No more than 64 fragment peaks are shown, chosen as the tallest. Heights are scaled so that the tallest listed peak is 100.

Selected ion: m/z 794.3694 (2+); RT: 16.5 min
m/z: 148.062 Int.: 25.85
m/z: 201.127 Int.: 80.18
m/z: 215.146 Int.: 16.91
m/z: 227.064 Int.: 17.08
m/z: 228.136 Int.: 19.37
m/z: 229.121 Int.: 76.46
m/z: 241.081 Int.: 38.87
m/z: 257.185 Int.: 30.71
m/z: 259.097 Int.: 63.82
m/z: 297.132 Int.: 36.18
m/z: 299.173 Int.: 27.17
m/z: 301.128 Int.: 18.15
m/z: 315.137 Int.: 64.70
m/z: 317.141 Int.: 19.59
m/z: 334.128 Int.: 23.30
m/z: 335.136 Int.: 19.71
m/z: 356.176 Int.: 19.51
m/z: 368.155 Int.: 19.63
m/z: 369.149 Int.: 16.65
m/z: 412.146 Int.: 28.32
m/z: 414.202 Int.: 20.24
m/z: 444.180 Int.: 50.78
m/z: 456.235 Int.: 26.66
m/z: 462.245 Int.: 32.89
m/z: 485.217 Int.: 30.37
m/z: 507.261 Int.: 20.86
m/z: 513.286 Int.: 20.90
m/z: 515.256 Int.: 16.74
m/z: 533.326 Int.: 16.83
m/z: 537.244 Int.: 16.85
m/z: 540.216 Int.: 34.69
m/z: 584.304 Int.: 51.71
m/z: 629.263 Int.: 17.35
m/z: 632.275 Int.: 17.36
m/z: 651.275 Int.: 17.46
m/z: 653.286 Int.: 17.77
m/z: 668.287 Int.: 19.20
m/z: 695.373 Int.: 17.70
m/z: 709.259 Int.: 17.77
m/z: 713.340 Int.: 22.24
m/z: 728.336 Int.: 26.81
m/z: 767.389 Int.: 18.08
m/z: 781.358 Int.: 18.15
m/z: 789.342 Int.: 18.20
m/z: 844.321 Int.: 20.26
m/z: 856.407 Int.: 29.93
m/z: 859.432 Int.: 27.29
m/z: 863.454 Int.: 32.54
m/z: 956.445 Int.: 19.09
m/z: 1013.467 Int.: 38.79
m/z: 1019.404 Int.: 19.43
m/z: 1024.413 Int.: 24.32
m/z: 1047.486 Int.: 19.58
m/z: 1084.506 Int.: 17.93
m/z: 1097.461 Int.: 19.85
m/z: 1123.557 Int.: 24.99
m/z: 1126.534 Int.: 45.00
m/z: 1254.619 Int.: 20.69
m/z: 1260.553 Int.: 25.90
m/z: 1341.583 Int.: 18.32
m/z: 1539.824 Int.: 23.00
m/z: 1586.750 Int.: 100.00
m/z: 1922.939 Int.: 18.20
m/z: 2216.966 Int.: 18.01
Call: DIVQGAEDQGIQGEE [99%]
Calculated mass: 1586.7060 Da
Explained intensity: 41%
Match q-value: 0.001
Taxon: Homo sapiens
Marked peaks: y1 at 148.062 | a2 at 201.127 | b2 at 229.121 | y2-H2O at 259.097 | int. QGI at 299.173 | int. QGE at 315.137 | y3 at 334.128 | int. DQGI at 414.202 | y4-H2O at 444.180 | b4 at 456.235 | b5 at 513.286 | b6 at 584.304 | y6 at 632.275 | b7 at 713.340 | b9 at 956.445 | b10 at 1013.467 | b11 at 1126.534 | b12 at 1254.619 | y12 at 1260.553 | y13-H2O at 1341.583

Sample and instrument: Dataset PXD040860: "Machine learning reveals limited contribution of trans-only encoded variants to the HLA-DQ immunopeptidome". Species: Homo sapiens. Sample details: run type: fraction series; strain: IHW09063; material: HLA-homozygous B lymphoblastoid cells; medium: RPMI with 15% fetal bovine serum and sodium pyruvate; extract: HLA-DQ-bound peptides (SPVL3 antibody affinity eluate); fraction: RP-HPLC fraction 19. Keep in mind that nobody digested this sample with a protease before measuring it. MS/MS acquired on TripleTOF 5600.